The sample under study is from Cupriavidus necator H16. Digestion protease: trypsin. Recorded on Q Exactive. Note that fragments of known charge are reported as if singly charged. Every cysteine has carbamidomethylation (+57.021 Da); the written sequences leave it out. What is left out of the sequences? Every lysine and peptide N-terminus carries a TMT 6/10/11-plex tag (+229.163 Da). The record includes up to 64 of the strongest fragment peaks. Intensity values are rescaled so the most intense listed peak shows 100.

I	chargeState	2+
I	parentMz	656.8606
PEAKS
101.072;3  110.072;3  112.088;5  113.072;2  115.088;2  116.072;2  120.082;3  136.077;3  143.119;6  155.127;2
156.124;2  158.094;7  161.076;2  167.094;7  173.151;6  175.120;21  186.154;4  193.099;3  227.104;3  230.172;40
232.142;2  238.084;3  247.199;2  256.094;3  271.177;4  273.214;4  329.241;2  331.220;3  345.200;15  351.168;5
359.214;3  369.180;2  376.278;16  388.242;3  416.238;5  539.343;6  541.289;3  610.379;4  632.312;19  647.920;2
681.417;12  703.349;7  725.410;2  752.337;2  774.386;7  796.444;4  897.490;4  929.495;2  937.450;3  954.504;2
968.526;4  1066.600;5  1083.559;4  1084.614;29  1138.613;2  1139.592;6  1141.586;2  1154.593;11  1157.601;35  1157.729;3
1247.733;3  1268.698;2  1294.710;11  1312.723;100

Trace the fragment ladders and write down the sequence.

Taking the precursor at m/z 656.8606 with its charge of 2+, we get a neutral mass of 1311.707 Da.

Start at 19.018 (water plus a proton) and follow the y series from the C-terminus:
y1 376.278: +357.260 = K(+229.16)
y2 539.343: +163.065 = Y
y3 610.379: +71.036 = A
y4 681.417: +71.038 = A
y5 796.444: +115.027 = D
y6 897.490: +101.046 = T
y7 968.526: +71.036 = A
Subtracting the last y ion from MH+: 344.19 = D with the terminal +229.16

b ions in order from the N-terminus, measured from a proton (1.007):
b1 345.200: +344.193 = D with the terminal +229.16
b2 416.238: +71.038 = A
b4 632.312: +216.074 = a gap that could be D + T, or E + S
b5 703.349: +71.037 = A
b6 774.386: +71.037 = A
b7 937.450: +163.064 = Y
Difference between MH+ less water and the last b ion: 357.25 = K(+229.16)

Peptide match DATDAAYK; calc. mass 1311.708 Da.

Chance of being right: 99%
Fragment matches: {"p": 1312.723, "tag ion": 230.172, "b4": 632.312, "y1": 376.278, "b1": 345.200, "y4": 681.417, "b5": 703.349, "b6": 774.386, "y2": 539.343, "b2": 416.238, "y5": 796.444, "y7": 968.526, "y3": 610.379, "y6": 897.490, "a2": 388.242, "b7": 937.450, "imm. Y": 136.077}